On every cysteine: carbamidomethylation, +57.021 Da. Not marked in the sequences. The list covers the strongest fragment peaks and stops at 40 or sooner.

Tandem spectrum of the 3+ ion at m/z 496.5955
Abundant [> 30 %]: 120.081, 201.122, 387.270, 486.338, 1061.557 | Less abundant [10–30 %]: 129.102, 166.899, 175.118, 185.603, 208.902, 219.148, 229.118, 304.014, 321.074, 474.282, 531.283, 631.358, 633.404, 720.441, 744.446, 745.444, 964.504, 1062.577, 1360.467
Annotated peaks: 120.081 F immonium, 175.118 y1, 201.122 a2, 229.118 b2, 387.270 y3, 486.338 y4, 531.283 y9(2+), 633.404 y5, 720.441 y6, 964.504 y8, 1061.557 y9
Candidate sequences:
1) DIPTPDESFVVIR: 0.99
Mods: none
Elemental formula: C67H106N16O22
Mass error: -1.4 ppm
Matched intensity: 68%
Backbone bonds with an ion: 8 of 12
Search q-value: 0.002
Order not fixed by the main ion series: D1-I2, P3-T4, D6-E7, V11-I12

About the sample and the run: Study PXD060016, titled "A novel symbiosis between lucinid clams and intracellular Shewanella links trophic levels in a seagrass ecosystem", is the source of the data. The peptides result from digestion with trypsin. Fragmentation was carried out by HCD, with Q Exactive HF as the instrument.